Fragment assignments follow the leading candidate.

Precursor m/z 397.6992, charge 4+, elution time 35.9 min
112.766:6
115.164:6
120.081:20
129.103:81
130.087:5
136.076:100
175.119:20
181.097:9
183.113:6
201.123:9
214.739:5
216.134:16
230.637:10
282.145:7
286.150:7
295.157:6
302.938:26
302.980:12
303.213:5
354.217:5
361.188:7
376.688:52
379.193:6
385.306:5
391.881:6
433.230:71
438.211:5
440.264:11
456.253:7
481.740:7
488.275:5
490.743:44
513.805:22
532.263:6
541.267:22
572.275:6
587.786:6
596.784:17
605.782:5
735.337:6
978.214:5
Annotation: 175.119 is y1 | 230.637 is y3++ | 295.157 is y4++ | 376.688 is y5++ | 433.230 is y6++ | 490.743 is y7++ | 541.267 is y8++ | 216.134 is b2 | 379.193 is b3 | 286.150 is y2-H2O | 572.275 is y4-NH3 | 735.337 is y5-NH3 | 481.740 is y7-H2O++ | 532.263 is y8-H2O++ | 596.784 is y9-NH3++ | 361.188 is b3-H2O | 181.097 is b3-H2O++ | 136.076 is imm(Y)
Suggested sequence: SKYQTDLYERER (almost certain, 99%)
Mods: none
Molecular formula: C68H106N20O24
Calculated monoisotopic mass: 1586.7689 Da
Precursor mass error: -0.7 ppm
Explained intensity: 60%
Backbone bonds with an ion: 9 of 11
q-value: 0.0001
Neutral mass: 1586.768 Da

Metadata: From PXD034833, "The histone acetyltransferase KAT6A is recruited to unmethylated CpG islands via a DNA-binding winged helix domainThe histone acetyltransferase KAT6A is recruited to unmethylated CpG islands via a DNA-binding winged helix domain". The biological source of the sample is Homo sapiens. Experimental condition: strain: HEK293; material: cells; extract: FLAG immunoprecipitation. Protease for the digest: trypsin. For these measurements the instrument was Q Exactive HF and fragmentation was done by HCD.